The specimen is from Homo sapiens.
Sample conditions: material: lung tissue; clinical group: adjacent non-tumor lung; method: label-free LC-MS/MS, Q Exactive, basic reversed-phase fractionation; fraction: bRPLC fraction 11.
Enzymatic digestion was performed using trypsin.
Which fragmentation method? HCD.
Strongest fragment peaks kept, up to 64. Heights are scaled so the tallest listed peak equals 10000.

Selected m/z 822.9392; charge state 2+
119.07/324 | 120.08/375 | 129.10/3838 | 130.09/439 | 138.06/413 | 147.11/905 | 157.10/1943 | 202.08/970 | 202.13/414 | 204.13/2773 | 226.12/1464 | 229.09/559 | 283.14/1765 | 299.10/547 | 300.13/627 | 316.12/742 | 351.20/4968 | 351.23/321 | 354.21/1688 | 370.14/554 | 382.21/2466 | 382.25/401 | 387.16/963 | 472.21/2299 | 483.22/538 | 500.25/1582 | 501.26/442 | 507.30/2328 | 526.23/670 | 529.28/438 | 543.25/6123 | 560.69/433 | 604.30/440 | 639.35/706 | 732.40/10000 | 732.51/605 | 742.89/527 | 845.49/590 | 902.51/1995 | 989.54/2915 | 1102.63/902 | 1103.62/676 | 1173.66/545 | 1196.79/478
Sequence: (+43.01)-LSNNALSGLPQGVFGK - 99%
Modified residues: carbamylation on the N-terminus
Elemental formula: C72H117N21O23
Calculated mass: 1643.8631 Da
Mass error: +0.4 ppm
Explained intensity: 83%
Order not fixed by the main ion series: S2-N4, P10-Q11, G12-V13
Assigned peaks: 120.08 -> F immonium; 129.10 -> a1+; 130.09 -> y1-NH3+; 147.11 -> y1+; 157.10 -> b1+; 202.08 -> SN internal; 204.13 -> y2+; 226.12 -> b2-H2O+; 229.09 -> NN internal; 283.14 -> PQG internal; 300.13 -> NNA internal; 316.12 -> SNN internal; 351.20 -> y3+; 382.21 -> PQGV internal; 387.16 -> SNNA internal; 472.21 -> b4+; 507.30 -> y5+; 526.23 -> b5-NH3+; 529.28 -> PQGVF internal; 543.25 -> b5+; 732.40 -> y7+; 845.49 -> y8+; 902.51 -> y9+; 989.54 -> y10+; 1102.63 -> y11+; 1173.66 -> y12+